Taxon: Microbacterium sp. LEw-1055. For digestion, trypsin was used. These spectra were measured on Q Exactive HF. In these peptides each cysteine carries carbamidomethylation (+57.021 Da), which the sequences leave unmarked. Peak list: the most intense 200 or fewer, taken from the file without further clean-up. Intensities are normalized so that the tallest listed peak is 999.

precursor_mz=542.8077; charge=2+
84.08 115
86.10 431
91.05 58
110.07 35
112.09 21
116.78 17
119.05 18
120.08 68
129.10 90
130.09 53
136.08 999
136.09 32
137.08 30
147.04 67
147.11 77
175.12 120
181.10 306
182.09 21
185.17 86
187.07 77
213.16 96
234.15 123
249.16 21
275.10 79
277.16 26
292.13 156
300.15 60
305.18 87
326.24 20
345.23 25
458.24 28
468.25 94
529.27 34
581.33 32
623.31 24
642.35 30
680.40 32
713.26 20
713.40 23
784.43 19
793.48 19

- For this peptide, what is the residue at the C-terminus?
  K, lysine.

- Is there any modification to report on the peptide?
  Modifications to report: none.

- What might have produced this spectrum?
  YQLVIYASK
Match probability: 0.99

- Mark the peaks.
  147.11 y1; 234.15 y2; 305.18 y3; 468.25 y4; 581.33 y5; 680.40 y6; 793.48 y7; 292.13 b2; 129.10 y1-H2O; 130.09 y1-NH3; 275.10 b2-NH3; 185.17 int LV-CO; 213.16 int LV; 249.16 int IY-CO; 277.16 int IY; 326.24 int LVI; 84.08 K-NH3 immonium; 86.10 L/I immonium; 136.08 Y immonium; 137.08 Y immonium 13C
Another precursor seems to contribute: DALAALAPADR (2+), giving 175.12 y1; 187.07 b2; 300.15 b3; 458.24 y4; 529.27 y5; 642.35 y6; 713.40 y7; 784.43 y8